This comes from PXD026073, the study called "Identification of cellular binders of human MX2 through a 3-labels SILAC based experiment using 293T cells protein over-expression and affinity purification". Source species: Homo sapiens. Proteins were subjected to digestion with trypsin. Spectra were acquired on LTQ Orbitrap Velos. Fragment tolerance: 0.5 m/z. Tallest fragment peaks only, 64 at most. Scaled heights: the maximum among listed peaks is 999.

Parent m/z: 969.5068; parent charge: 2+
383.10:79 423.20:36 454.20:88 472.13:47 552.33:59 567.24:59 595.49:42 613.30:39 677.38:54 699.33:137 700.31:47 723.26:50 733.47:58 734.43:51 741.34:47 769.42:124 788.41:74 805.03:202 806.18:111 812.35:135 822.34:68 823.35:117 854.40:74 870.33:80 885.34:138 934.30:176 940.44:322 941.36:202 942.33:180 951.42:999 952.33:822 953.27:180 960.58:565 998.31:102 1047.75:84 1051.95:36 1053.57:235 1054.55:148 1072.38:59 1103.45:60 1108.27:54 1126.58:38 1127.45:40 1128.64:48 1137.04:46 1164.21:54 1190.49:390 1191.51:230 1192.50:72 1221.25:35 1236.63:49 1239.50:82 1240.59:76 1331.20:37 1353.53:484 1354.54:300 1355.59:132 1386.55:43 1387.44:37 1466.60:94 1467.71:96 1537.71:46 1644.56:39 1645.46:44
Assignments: b4-H2O = 383.10, y3 = 423.20, b5-H2O = 454.20, b5 = 472.13, y4 = 552.33, b6-H2O = 567.24, y10++ = 677.38, y5 = 699.33, y5 isotope = 700.31, y12++ = 769.42, y13++ = 805.03, y6 = 812.35, b8 = 885.34, y7 = 940.44, y7 isotope = 941.36, prec-H2O++ = 960.58, b9 = 998.31, y8 = 1053.57, y8 isotope = 1054.55, b10 = 1126.58, y9 = 1190.49, y9 isotope = 1191.51, b11 = 1239.50, b11 isotope = 1240.59, y10 = 1353.53, y10 isotope = 1354.54, b12 = 1386.55, b12 isotope = 1387.44, y11 = 1466.60, y11 isotope = 1467.71, y12 = 1537.71, b14 = 1644.56, b14 isotope = 1645.46
Matches: {"EAEAAIYHLQLFEELR[Label:13C(6)]": "firm"}
Precursor error: +0.0 ppm | Matched intensity: 55% | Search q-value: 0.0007 | Stretches of unproven order: E1-E3, L15-R16